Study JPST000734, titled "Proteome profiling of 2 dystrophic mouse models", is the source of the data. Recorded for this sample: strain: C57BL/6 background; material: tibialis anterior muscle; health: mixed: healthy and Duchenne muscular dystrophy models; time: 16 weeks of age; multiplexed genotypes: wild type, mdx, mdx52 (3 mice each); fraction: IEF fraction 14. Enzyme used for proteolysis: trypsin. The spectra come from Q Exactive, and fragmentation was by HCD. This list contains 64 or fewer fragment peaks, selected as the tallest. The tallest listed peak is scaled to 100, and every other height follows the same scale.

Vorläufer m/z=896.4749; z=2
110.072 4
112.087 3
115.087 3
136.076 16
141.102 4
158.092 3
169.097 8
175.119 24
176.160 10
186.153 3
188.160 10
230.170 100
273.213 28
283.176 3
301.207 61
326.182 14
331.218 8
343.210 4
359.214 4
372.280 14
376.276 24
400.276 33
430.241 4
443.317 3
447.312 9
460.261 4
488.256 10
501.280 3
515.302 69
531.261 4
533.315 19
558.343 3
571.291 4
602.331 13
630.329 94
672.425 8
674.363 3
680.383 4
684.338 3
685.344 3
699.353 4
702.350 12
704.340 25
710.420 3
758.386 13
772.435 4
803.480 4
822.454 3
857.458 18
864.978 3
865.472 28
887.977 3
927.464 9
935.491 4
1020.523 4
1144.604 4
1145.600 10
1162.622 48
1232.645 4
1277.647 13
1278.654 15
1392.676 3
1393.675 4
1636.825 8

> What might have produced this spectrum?
(tmt)-AVDN(deam)QVYVATASPAR (99%)

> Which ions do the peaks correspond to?
ion	m/z
intact tag	230.170
b(4)	630.329
b(3)	515.302
b(1)	301.207
y(11)	1162.622
b(2)	400.276
a(1)	273.213
y(1)	175.119
b(6)	857.458
immonium Y	136.076
y(12) isotope	1278.654
a(2)	372.280
y(3)-NH3	326.182
y(12)	1277.647
y(6)	602.331
b(5)	758.386
y(11)-NH3	1145.600
int PA	169.097
y(11)-H2O	1144.604
b(7)	1020.523
y(3)	343.210
int PA-CO	141.102
y(13) isotope	1393.675
y(9)	935.491
y(4)	430.241
y(8)	772.435
y(1)-NH3	158.092
y(13)	1392.676
immonium R-NH3	112.087
y(5)	501.280

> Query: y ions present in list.
y1, y3, y4, y5, y6, y8, y9, y11, y12 and y13.

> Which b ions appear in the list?
b1, b2, b3, b4, b5, b6 and b7.

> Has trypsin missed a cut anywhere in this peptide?
No.